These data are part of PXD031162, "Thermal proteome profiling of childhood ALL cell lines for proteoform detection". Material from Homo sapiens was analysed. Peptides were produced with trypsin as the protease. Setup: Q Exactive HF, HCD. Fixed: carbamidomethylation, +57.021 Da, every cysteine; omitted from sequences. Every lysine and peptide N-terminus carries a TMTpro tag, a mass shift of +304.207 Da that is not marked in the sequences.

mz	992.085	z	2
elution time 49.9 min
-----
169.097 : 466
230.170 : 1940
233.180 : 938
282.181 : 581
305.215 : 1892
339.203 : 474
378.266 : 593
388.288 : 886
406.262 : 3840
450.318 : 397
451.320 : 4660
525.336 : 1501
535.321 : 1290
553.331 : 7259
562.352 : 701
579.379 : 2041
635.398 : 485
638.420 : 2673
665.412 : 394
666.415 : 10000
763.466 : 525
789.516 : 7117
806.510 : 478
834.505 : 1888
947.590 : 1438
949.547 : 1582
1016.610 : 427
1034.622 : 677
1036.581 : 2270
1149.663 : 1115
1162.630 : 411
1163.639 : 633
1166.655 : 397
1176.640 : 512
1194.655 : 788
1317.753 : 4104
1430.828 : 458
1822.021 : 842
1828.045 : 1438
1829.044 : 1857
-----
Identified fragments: 666.415 b3; 553.331 b2; 789.516 y4; 451.320 y1; 1317.753 y9; 406.262 b1; 638.420 a3; 1036.581 y6; 579.379 y2; 305.215 tag ion; 834.505 b5; 949.547 y5; 525.336 a2; 947.590 b6; 535.321 b2-H2O; 1149.663 y7; 1194.655 b8; 562.352 y2-NH3; 1034.622 b7; 378.266 a1; 282.181 int LPA; 763.466 b4; 1176.640 b8-H2O; 806.510 a5; 339.203 int PLQ; 169.097 int PA; 1430.828 y10; 1016.610 b7-H2O; 1166.655 a8
What it could be:
* TFLPALSCPLQK, probability 0.99
PTMs: only the fixed ones
Chemical formula: C79[13C]14H153N17[15N]4O23S
Intensity explained: 86%
Backbone bonds with an ion: 10 of 11
Protein: Exportin-T (XPOT, O43592)
Position in protein: 686-697
Organism: Homo sapiens
Neutral mass: 1982.155 Da
Residues the ladder does not order: P9-L10